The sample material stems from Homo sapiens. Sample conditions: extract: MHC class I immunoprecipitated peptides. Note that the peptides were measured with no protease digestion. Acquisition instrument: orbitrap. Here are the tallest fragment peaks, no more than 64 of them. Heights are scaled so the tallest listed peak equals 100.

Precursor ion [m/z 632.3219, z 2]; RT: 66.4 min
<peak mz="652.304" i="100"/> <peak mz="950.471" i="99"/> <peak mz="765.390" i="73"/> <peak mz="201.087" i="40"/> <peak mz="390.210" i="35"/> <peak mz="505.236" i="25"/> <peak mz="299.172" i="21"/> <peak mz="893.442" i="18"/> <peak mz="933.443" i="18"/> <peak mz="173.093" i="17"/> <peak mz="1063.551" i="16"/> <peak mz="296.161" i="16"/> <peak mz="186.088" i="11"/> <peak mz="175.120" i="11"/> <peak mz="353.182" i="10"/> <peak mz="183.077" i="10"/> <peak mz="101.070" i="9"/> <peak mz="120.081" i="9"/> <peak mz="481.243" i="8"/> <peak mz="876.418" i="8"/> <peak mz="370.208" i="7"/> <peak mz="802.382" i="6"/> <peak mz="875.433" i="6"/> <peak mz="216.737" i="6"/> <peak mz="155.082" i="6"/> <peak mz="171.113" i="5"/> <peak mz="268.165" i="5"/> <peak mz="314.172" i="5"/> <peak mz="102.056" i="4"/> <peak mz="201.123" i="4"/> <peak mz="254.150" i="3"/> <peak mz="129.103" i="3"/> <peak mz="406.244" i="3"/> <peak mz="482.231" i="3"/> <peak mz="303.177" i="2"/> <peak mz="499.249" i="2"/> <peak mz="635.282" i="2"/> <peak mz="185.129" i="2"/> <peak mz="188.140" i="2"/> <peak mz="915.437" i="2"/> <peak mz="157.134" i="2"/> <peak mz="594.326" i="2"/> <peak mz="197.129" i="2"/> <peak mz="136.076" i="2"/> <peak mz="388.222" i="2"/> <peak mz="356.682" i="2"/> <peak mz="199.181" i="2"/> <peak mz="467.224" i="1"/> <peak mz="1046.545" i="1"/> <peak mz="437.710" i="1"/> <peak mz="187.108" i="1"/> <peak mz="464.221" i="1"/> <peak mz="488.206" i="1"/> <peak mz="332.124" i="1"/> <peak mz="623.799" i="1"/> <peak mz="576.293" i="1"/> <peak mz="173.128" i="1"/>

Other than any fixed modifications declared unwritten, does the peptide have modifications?
Negative.

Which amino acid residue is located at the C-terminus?
Arginine, written R.

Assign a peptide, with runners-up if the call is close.
EALGQIFDSQR
Est. probability: 99%

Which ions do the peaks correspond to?
- 175.120: y1
- 303.177: y2
- 390.210: y3
- 505.236: y4
- 652.304: y5
- 765.390: y6
- 893.442: y7
- 950.471: y8
- 1063.551: y9
- 201.087: b2
- 314.172: b3
- 499.249: b5
- 488.206: y4-NH3
- 635.282: y5-NH3
- 875.433: y7-H2O
- 876.418: y7-NH3
- 933.443: y8-NH3
- 467.224: y8-NH3++
- 183.077: b2-H2O
- 296.161: b3-H2O
- 353.182: b4-H2O
- 481.243: b5-H2O
- 482.231: b5-NH3
- 594.326: b6-H2O
- 102.056: a1
- 173.093: a2
- 623.799: parent-NH3++
- 157.134: int AL-CO
- 171.113: int LG
- 185.129: int AL
- 186.088: int GQ
- 299.172: int LGQ
- 370.208: int ALGQ
- 101.070: immonium Q
- 120.081: immonium F